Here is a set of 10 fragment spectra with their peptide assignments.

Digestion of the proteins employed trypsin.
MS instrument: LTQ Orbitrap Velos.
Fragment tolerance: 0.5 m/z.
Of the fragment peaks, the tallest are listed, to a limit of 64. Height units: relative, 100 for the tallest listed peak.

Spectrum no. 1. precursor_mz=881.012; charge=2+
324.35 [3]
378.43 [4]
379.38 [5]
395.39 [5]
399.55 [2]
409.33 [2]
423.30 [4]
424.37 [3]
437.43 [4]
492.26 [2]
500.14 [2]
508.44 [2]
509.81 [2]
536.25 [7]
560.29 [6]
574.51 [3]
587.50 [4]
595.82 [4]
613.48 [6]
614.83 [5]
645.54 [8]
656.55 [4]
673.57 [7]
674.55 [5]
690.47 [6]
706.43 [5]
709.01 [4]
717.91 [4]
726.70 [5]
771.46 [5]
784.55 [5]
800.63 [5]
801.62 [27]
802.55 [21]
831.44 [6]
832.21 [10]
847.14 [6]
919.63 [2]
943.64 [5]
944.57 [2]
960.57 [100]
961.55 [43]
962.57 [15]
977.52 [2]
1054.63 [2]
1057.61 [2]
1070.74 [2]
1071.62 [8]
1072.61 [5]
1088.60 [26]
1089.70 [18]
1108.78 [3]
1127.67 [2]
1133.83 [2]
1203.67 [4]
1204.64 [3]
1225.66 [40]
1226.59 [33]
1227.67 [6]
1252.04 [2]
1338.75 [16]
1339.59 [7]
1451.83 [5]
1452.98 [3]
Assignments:
* 395.39 = a4
* 423.30 = b4
* 508.44 = a5
* 613.48 = y10²⁺
* 645.54 = a6
* 673.57 = b6
* 784.55 = b7-NH3
* 801.62 = b7
* 960.57 = y8
* 961.55 = y8 M+1
* 1071.62 = y9-NH3
* 1072.61 = y9-NH3 M+1
* 1088.60 = y9
* 1089.70 = y9 M+1
* 1225.66 = y10
* 1226.59 = y10 M+1
* 1338.75 = y11
* 1339.59 = y11 M+1
* 1451.83 = y12
* 1452.98 = y12 M+1
Call: VPLLIHQPAYNLLNR (90%)
PTMs: none | Explained intensity: 65%

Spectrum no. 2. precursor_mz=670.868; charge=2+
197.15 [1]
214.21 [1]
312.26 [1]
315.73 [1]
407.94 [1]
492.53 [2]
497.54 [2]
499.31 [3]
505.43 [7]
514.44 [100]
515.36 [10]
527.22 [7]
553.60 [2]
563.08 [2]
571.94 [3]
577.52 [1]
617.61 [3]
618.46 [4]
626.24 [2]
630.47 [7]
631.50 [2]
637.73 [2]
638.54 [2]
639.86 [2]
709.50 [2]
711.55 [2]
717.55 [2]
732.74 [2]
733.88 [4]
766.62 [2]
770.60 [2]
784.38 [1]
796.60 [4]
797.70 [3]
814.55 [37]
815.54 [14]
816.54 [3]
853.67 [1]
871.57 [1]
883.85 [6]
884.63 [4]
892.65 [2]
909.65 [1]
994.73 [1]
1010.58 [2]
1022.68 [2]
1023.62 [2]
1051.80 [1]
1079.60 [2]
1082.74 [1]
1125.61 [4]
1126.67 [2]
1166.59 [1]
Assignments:
* 499.31 = a5
* 505.43 = y10-H2O²⁺
* 514.44 = y10²⁺
* 571.94 = y11²⁺
* 630.47 = y6
* 631.50 = y6 M+1
* 796.60 = y8-H2O
* 814.55 = y8
* 815.54 = y8 M+1
* 1022.68 = b10
* 1023.62 = b10 M+1
* 1079.60 = b11
* 1125.61 = y11-NH3
* 1126.67 = y11-NH3 M+1
Call: VVDGRPSPTLGSR (99%)
PTMs: none | Explained intensity: 68%

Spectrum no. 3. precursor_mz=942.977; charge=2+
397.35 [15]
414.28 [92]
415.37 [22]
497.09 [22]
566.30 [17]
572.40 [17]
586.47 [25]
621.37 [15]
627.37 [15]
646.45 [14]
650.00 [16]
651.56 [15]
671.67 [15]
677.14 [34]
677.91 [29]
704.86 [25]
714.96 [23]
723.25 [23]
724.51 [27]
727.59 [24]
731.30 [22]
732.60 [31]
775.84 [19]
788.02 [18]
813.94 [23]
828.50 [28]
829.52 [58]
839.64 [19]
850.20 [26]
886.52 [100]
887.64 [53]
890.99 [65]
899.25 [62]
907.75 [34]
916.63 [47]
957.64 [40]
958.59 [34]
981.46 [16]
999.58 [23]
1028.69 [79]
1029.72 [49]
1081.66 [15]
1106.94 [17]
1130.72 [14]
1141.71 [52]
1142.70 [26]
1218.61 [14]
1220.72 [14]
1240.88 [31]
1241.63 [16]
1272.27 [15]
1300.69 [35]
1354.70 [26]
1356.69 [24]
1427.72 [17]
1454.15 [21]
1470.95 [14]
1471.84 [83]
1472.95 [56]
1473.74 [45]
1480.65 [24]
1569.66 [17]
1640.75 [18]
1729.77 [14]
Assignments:
* 397.35 = y4-NH3
* 414.28 = y4
* 415.37 = y4 M+1
* 586.47 = y6
* 627.37 = b6-H2O
* 723.25 = y7
* 829.52 = a8
* 839.64 = b8-H2O
* 886.52 = y8
* 887.64 = y8 M+1
* 957.64 = y9
* 999.58 = b10
* 1028.69 = y10
* 1029.72 = y10 M+1
* 1141.71 = y11
* 1142.70 = y11 M+1
* 1240.88 = y12
* 1356.69 = b13
* 1471.84 = b14
* 1472.95 = b14 M+1
Call: SLLDTDVLAAYHGDPAAR (99%)
PTMs: none | Explained intensity: 46%

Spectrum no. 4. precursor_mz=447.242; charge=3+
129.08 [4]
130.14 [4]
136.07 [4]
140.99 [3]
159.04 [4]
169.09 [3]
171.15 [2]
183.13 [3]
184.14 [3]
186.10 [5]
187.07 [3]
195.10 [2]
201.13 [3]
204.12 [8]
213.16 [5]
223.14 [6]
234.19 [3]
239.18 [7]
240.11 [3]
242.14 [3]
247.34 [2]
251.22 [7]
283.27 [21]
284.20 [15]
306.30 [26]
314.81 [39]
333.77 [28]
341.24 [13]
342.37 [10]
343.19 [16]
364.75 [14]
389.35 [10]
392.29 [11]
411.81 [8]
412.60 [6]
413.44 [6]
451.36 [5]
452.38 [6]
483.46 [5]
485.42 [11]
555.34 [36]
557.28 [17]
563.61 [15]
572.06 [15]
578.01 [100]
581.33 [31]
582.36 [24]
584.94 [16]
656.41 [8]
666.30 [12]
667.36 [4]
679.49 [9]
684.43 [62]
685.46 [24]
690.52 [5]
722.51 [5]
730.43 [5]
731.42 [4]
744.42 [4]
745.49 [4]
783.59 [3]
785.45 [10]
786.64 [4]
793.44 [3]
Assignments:
* 159.04 = imm(W)
* 171.15 = y3²⁺
* 204.12 = y2
* 333.77 = y6-H2O²⁺
* 341.24 = y3
* 392.29 = y7²⁺
* 485.42 = y8²⁺
* 555.34 = y5
* 557.28 = b5
* 578.01 = y10²⁺
* 656.41 = b6
* 684.43 = y6
* 685.46 = y6 M+1
* 783.59 = y7
* 785.45 = b7
* 786.64 = b7 M+1
Call: GKGQWVELTHGK (99%)
PTMs: none | Explained intensity: 45%

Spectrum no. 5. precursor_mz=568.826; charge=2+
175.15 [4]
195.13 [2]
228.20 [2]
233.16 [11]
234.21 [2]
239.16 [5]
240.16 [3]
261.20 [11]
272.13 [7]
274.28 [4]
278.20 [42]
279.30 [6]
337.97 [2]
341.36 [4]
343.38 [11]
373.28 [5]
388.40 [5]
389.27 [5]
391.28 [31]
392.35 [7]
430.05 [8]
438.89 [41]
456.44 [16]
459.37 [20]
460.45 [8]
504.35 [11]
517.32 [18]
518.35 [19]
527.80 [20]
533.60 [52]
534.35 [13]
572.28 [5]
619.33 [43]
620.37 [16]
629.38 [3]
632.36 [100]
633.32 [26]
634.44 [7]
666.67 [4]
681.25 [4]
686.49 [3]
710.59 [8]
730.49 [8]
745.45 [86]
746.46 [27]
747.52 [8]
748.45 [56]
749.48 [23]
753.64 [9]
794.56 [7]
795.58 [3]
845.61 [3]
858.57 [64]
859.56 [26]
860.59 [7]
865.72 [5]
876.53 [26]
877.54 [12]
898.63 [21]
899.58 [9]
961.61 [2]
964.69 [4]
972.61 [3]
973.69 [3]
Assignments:
* 175.15 = y1
* 233.16 = a2
* 261.20 = b2
* 272.13 = y2
* 343.38 = y3
* 438.89 = y7²⁺
* 456.44 = y4
* 518.35 = b4
* 619.33 = y5
* 620.37 = y5 M+1
* 730.49 = y6-H2O
* 748.45 = y6
* 749.48 = y6 M+1
* 794.56 = b6
* 795.58 = b6 M+1
* 876.53 = y7
* 877.54 = y7 M+1
* 972.61 = y8-NH3
Call: FLKEYLAPR (99%)
PTMs: none | Explained intensity: 31%

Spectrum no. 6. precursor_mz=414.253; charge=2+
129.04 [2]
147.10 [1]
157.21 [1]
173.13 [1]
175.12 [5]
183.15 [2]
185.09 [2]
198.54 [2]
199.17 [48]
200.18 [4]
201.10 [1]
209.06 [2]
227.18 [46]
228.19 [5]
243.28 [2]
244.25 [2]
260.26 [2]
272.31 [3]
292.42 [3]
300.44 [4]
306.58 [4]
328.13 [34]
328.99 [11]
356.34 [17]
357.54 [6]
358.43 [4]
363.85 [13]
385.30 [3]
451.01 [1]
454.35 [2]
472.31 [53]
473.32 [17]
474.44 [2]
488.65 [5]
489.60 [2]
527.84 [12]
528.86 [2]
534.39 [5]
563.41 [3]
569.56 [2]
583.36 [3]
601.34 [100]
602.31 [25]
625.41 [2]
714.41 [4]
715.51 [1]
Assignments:
* 175.12 = y1
* 199.17 = a2
* 227.18 = b2
* 272.31 = y2
* 328.13 = a3
* 356.34 = b3
* 385.30 = y3
* 472.31 = y4
* 473.32 = y4 M+1
* 583.36 = y5-H2O
* 601.34 = y5
* 602.31 = y5 M+1
* 714.41 = y6
* 715.51 = y6 M+1
Call: IIESLPR (99%)
PTMs: none | Explained intensity: 76%

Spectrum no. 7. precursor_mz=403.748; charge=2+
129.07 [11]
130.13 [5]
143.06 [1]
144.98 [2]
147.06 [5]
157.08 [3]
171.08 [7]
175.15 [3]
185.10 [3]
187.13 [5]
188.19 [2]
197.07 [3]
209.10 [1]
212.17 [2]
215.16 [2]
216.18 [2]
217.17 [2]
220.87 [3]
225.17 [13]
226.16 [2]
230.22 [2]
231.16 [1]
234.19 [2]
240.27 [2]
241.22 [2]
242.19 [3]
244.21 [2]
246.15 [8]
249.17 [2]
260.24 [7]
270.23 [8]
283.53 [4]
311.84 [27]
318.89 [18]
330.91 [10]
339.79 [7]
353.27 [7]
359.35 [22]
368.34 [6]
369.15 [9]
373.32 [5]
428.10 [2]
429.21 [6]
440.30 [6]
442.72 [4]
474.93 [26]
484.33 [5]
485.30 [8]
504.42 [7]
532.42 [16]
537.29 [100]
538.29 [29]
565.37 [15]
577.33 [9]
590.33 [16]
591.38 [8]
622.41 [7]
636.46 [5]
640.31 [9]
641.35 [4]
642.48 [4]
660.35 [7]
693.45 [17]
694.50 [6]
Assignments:
* 129.07 = y1-H2O
* 147.06 = y1
* 171.08 = b2
* 242.19 = a3
* 246.15 = y2
* 270.23 = b3
* 318.89 = y6²⁺
* 330.91 = b7²⁺
* 440.30 = y4
* 504.42 = b5
* 537.29 = y5
* 538.29 = y5 M+1
* 636.46 = y6
* 660.35 = b7
* 693.45 = y7
* 694.50 = y7 M+1
Call: LGVPHGVK (99%)
PTMs: none | Explained intensity: 45%

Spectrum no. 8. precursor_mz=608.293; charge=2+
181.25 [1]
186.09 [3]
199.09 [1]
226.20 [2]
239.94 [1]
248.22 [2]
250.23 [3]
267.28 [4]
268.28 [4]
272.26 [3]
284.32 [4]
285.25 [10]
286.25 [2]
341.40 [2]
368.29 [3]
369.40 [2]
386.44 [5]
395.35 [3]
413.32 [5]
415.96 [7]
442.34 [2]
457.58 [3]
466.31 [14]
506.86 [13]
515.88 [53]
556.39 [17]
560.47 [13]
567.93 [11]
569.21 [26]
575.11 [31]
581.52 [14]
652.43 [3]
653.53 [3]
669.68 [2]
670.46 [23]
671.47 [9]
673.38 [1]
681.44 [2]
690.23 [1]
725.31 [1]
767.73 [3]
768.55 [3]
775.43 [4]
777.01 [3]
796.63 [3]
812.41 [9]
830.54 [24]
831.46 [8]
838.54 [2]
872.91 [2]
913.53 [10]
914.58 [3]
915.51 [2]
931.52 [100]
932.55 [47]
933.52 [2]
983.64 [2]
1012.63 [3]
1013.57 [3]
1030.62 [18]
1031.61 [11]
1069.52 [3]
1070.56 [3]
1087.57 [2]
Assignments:
* 186.09 = b2
* 284.32 = y2
* 285.25 = b3
* 368.29 = b4-H2O
* 386.44 = b4
* 395.35 = y3-H2O
* 413.32 = y3
* 415.96 = y7²⁺
* 466.31 = y8²⁺
* 506.86 = y9-H2O²⁺
* 515.88 = y9²⁺
* 652.43 = y6-H2O
* 653.53 = y6-NH3
* 670.46 = y6
* 671.47 = y6 M+1
* 673.38 = b7-NH3
* 775.43 = a8
* 812.41 = y7-H2O
* 830.54 = y7
* 831.46 = y7 M+1
* 913.53 = y8-H2O
* 931.52 = y8
* 1012.63 = y9-H2O
* 1013.57 = y9-NH3
* 1030.62 = y9
* 1031.61 = y9 M+1
* 1069.52 = b10
Call: NAVTC(+57.02)GSLEHK (99%)
PTMs: carbamidomethylation on C5 | Explained intensity: 61%

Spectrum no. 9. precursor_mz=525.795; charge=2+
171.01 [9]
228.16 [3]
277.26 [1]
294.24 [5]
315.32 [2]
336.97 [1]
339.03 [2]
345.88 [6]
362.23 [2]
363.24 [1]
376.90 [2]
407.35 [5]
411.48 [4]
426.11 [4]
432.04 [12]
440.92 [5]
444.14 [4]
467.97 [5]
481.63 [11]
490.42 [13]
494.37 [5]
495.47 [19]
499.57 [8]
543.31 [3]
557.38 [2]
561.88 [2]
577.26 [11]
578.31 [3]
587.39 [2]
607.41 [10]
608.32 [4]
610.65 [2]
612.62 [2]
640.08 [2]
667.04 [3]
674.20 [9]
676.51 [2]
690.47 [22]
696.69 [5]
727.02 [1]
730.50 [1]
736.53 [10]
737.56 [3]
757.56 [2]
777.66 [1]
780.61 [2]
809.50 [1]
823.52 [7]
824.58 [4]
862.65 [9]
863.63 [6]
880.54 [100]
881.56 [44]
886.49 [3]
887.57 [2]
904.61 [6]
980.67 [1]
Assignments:
* 171.01 = b2
* 228.16 = b3
* 294.24 = y2
* 407.35 = y3
* 432.04 = y8-H2O²⁺
* 440.92 = y8²⁺
* 444.14 = b5
* 481.63 = y9-H2O²⁺
* 490.42 = y9²⁺ or y4-H2O
* 543.31 = b6
* 607.41 = y5
* 608.32 = y5 M+1
* 736.53 = y6
* 737.56 = y6 M+1
* 757.56 = b8
* 823.52 = y7
* 824.58 = y7 M+1
* 880.54 = y8
* 881.56 = y8 M+1
* 886.49 = b9-H2O
* 887.57 = b9-H2O M+1
* 904.61 = b9
Call: AVGSEVTLFK (99%)
PTMs: none | Explained intensity: 64%

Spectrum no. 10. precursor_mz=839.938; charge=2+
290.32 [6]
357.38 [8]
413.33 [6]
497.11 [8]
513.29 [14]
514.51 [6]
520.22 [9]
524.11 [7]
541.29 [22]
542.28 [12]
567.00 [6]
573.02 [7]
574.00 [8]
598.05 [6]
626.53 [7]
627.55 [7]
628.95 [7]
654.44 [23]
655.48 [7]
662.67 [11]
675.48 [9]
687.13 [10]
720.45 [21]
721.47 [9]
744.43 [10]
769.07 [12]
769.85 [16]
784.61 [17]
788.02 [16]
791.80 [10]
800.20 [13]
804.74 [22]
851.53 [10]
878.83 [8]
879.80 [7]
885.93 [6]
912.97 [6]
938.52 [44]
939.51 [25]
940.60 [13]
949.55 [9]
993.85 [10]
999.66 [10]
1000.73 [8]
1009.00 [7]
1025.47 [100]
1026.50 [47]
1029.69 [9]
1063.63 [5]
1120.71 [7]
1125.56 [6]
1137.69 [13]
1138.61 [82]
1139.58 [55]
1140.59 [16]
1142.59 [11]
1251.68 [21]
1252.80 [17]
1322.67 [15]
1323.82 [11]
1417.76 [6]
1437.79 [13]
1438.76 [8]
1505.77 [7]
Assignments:
* 290.32 = y2
* 357.38 = b3
* 513.29 = y9²⁺ or a5
* 520.22 = y4
* 541.29 = b5
* 654.44 = b6
* 655.48 = b6 M+1
* 720.45 = y6
* 721.47 = y6 M+1
* 851.53 = y7
* 938.52 = y8
* 939.51 = y8 M+1
* 1025.47 = y9
* 1026.50 = y9 M+1
* 1120.71 = y10-H2O
* 1138.61 = y10
* 1139.58 = y10 M+1
* 1142.59 = b11-NH3
* 1251.68 = y11
* 1252.80 = y11 M+1
* 1322.67 = y12
* 1323.82 = y12 M+1
* 1437.79 = y13
* 1438.76 = y13 M+1
Call: KIDAILSSMSITEDR (99%)
PTMs: none | Explained intensity: 61%